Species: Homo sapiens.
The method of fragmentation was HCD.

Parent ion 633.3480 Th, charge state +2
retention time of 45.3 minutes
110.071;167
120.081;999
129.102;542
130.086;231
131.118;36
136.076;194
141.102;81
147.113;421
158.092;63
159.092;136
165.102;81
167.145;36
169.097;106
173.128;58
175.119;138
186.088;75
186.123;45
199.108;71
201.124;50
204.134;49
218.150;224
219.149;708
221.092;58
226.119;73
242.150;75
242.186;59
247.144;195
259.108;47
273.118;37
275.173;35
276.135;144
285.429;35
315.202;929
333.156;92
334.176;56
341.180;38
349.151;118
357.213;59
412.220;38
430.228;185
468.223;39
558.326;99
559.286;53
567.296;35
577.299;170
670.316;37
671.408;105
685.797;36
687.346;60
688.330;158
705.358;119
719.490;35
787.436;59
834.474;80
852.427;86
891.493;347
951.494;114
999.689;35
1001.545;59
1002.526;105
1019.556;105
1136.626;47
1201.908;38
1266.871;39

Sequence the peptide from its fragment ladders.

The precursor's neutral mass is 1264.681 Da, given m/z 633.3480 and charge 2+.

The y series is read from the C-terminus and starts from water plus a proton (19.018):
y1 147.113: +128.095 = K
y2 218.150: +71.037 = A
y3 315.202: +97.052 = P
y4 430.228: +115.026 = D
y5 558.326: +128.098 = K
y6 671.408: +113.082 = L/I
y7 834.474: +163.066 = Y
y8 891.493: +57.019 = G
y9 1019.556: +128.063 = Q
The last y ion falls 246.13 short of MH+, which corresponds to a gap that fits F + V (order open)

b series read N-terminus first; origin at a proton (1.007):
b2 247.144: +246.137 = a gap that fits F + V (order open)
b? 951.494: +704.350 = an unassigned stretch
Remaining mass between the last b ion and MH+ - H2O: 296.18 = an unassigned stretch

Sequence with mass gaps: [gap 246.137]QGYLKDPAK. I and L are not distinguished.

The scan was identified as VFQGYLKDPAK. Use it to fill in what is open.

- VF: calculated 246.137, observed 246.137
The peptide's calculated mass is 1264.682 Da.

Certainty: 0.99
What each peak is: immonium F (120.08); y3 (315.20); a2 (219.15); y1-H2O (129.10); y1 (147.11); y8 (891.49); y1-NH3 (130.09); y2 (218.15); b2 (247.14); immonium Y (136.08); y4 (430.23); FQ internal (276.14); QGY internal (349.15); b8 (951.49); PA internal (169.10); y9-NH3 (1002.53); y9 (1019.56); y6 (671.41); y5 (558.33); FQG internal (333.16); PA-CO internal (141.10); y7 (834.47); QG internal (186.09); QG-CO internal (158.09); y9-H2O (1001.55); LKD internal (357.21); LK internal (242.19); GY internal (221.09); GYL internal (334.18); y2-NH3 (201.12); KDP internal (341.18); y4-H2O (412.22)